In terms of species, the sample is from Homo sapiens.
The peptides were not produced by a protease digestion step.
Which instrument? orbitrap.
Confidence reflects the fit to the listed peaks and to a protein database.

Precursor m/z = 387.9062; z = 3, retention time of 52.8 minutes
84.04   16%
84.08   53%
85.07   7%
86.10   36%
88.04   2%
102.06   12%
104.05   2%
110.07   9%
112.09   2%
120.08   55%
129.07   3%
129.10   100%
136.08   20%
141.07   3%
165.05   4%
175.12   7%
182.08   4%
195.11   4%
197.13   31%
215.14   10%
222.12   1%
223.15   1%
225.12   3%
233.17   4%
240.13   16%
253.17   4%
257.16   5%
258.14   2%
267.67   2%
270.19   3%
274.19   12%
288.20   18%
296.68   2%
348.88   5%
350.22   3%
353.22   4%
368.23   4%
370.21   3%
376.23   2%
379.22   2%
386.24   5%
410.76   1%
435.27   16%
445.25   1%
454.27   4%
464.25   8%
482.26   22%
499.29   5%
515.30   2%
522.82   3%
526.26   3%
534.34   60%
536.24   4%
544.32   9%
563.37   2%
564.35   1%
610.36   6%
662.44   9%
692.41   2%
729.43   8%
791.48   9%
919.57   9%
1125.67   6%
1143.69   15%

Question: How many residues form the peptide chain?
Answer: 9 residues long.

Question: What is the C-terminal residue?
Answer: That is valine (V).

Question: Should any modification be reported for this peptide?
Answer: Nope.

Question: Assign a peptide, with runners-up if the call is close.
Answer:
1) ELKEKFLRV - secure

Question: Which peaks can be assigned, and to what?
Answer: 84.04 Imm-E-H2O | 84.08 Imm-K-NH3 | 86.10 Imm-L/I | 102.06 a1 | 112.09 Imm-R-NH3 | 120.08 Imm-F | 215.14 a2 | 225.12 b2-H2O | 257.16 y2-NH3 | 267.67 y4++ | 274.19 y2 | 353.22 b3-H2O | 368.23 internal KEK-H2O | 379.22 b6-H2O++ | 386.24 internal KEK | 482.26 b4-H2O | 522.82 b8++ | 534.34 y4 | 610.36 b5-H2O | 662.44 y5 | 791.48 y6 | 919.57 y7

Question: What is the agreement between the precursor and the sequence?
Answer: The error is +4.3 ppm, given a calculated m/z of 387.9045.

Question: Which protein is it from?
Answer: Rac GTPase-activating protein 1 (RACGAP1, Q9H0H5), residues 395 to 403.

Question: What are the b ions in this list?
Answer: b8.